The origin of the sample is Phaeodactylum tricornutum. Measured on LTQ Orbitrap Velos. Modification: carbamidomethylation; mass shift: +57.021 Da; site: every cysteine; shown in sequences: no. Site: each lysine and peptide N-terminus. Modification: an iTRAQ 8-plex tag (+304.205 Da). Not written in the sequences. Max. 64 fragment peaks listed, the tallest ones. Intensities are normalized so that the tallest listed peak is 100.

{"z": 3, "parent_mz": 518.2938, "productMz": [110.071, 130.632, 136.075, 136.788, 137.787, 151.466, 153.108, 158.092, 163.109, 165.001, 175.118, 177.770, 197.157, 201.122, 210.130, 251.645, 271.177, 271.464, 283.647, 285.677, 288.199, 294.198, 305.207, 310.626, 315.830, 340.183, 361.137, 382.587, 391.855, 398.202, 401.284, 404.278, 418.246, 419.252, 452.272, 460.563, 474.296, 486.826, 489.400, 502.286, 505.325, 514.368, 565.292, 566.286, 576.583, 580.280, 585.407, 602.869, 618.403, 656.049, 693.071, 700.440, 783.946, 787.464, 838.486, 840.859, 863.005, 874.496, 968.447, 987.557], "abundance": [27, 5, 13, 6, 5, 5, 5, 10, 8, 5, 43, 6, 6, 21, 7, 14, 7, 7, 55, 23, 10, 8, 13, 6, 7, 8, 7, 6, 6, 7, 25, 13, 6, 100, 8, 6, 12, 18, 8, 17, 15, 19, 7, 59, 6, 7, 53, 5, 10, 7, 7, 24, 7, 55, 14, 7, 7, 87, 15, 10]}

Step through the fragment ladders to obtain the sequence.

The precursor m/z of 518.2938 at charge 3+ translates to a neutral mass of 1551.860 Da.

The y ladder begins at 19.018 (water plus a proton) and is read from the C-terminus:
y1 175.118: +156.100 = R
y2 288.199: +113.081 = L/I
y3 401.284: +113.085 = L/I
y4 514.368: +113.084 = L/I
y5 585.407: +71.039 = A
y6 700.440: +115.033 = D
y7 787.464: +87.024 = S
y8 874.496: +87.032 = S
MH+ minus the last y ion: 678.37 = a gap (residues unknown)

In the b series, reading runs from the N-terminus and begins at a proton (1.007):
b1 419.252: +418.245 = N with the terminal +304.21
b2 566.286: +147.034 = M(+15.99)
b? 968.447: +402.161 = a gap (residues unknown)

Given the precursor mass, the b ion at 566.286 and the y ion at 874.496 break bonds that are 113.09 apart: L/I

Sequence matched: NM(+15.99)LSSDAILIR (theoretical mass 1551.860 Da). Caveat: nothing in these steps tells L from I.

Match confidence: firm
Labelled peaks:
158.092 y1-17
175.118 y1
201.122 int LS
271.177 y2-17
288.199 y2
305.207 tag ion
361.137 int SSDA
401.284 y3
419.252 b1
502.286 b2-64
514.368 y4
566.286 b2
585.407 y5
700.440 y6
787.464 y7
874.496 y8
968.447 b6